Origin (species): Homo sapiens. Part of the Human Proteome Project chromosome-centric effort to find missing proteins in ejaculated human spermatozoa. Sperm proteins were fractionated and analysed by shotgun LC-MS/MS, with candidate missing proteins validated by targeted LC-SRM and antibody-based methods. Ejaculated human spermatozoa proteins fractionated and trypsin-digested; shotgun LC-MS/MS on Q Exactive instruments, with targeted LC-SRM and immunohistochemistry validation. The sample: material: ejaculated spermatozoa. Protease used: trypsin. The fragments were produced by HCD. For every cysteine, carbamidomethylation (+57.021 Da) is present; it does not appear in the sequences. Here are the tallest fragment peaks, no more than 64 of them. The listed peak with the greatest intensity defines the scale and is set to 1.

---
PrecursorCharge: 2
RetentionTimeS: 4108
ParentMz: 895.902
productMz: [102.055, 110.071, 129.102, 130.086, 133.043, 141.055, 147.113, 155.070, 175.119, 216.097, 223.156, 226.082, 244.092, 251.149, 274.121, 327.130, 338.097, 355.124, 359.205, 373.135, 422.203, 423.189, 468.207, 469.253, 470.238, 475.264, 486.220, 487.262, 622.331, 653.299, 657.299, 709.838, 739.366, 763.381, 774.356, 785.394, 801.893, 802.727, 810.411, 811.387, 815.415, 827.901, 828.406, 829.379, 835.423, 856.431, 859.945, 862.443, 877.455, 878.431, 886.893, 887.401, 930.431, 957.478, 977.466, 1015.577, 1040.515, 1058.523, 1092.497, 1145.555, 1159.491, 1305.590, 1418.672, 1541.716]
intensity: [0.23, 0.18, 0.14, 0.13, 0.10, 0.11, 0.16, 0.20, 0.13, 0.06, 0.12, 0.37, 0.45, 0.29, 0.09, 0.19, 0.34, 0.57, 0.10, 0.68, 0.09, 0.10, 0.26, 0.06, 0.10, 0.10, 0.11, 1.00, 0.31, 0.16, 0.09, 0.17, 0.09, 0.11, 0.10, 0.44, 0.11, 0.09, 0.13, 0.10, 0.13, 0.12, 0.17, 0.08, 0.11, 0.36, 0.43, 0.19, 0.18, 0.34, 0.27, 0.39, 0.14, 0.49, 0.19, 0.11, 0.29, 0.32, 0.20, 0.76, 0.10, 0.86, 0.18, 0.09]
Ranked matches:
  ENELCSTTAYFRGDK (confidence 99%)
Mods: only the fixed ones | Calculated mass: 1789.7941 Da | Bonds covered: 11 of 14 | Taxon: Homo sapiens | Observed mass: 1789.789 Da | Order taken from the database: E1-N2, R12-D14
Matched peaks: 1305.59 is y11; 1145.56 is y10; 373.14 is b3; 355.12 is b3-H2O; 957.48 is y8; 244.09 is b2; 785.39 is y6; 887.40 is p-H2O^2+ iso1; 226.08 is b2-H2O; 856.43 is y7; 1058.52 is y9; 622.33 is y5; 1040.52 is y9-H2O; 886.89 is p-H2O^2+; 468.21 is b4-H2O; 102.06 is a1; 1418.67 is y12; 709.84 is y12^2+; 147.11 is y1; 653.30 is y11^2+; 129.10 is y1-H2O; 130.09 is y1-NH3; 486.22 is b4; 774.36 is y13^2+; 133.04 is immonium C(cam); 470.24 is y8-H2O^2+; 475.26 is y4; 274.12 is int LC; 216.10 is a2